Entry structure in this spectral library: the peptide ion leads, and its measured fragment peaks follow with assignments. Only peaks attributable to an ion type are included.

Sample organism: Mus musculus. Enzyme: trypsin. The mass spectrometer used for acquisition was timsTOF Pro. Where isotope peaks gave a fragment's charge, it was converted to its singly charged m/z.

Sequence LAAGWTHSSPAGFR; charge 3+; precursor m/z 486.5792
* 547.2958 2.5 y(5)
* 634.3287 3.5 y(6)
* 721.3594 5.1 y(7)
* 959.4695 3.6 y(9)
* 1145.5454 3.7 y(10)
* 1202.5684 14.7 y(11)
* 1255.5961 3.9 y(12)-H2O
* 1273.6042 100.0 y(12)
* 1344.6410 57.5 y(13)
* 1457.7229 44.0 prec
Posterior probability: 0.99